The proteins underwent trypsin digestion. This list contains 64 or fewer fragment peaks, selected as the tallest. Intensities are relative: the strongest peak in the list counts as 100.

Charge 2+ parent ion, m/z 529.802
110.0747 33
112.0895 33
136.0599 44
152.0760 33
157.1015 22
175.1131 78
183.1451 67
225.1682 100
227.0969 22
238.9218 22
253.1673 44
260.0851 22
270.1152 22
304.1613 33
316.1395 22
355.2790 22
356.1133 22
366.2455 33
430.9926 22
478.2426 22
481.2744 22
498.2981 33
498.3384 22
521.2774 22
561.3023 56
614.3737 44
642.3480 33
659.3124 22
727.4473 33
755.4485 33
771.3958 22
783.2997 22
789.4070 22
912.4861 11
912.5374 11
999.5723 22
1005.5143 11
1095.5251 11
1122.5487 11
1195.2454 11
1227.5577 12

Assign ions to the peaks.
112.09 immonium R-NH3, 175.11 y1+, 253.17 b2-NH3+, 260.09 internal-DGS, 304.16 y2+, 355.28 a3+, 366.25 b3-NH3+, 481.27 b4-NH3+, 498.30 b4+, 521.28 precursor-NH3++, 561.30 y5+, 642.35 b6+, 659.31 y6-NH3+, 727.45 a7+, 755.45 b7+, 771.40 y7-H2O+, 789.41 y7+

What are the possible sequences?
{"RLIDGSIER": "99%"}

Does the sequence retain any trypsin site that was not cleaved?
n = 1; after R1.

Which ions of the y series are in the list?
y1, y2, y5 and y7.

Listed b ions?
b4, b6 and b7.